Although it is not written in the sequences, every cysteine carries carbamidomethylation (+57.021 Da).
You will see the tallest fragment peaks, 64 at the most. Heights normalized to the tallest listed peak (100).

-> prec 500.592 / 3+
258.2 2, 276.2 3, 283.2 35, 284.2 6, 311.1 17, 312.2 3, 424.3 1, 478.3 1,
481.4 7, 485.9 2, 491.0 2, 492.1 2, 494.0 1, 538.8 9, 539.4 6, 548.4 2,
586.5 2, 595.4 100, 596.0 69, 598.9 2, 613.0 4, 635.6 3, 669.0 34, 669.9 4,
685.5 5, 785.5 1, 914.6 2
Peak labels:
- y2+ +EK, 276.2
- y8++, 481.4
- y9++ +D, 538.8
- y10++ +I, 595.4
- y11++ +F, 669.0
- b2+ +YF, 311.1
- b3+ +I, 424.3
- b10++, 613.0
- a2+, 283.2
Proposed sequence: YFIDSILKDEEK [0.99]
Calculated mass: 1498.7555 Da
Intensity explained: 65%
Protein's organism: Eubacterium limosum

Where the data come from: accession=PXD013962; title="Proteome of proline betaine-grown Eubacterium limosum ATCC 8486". Source organism: Eubacterium limosum. Experimental condition: strain: ATCC 8486; material: cells; medium: defined medium with 50 mM proline betaine; treatment: growth substrate proline betaine. The peptides come from proteins digested with trypsin. The instrument was Orbitrap Fusion. Fragments were measured at unit resolution, so match them within 0.5 m/z.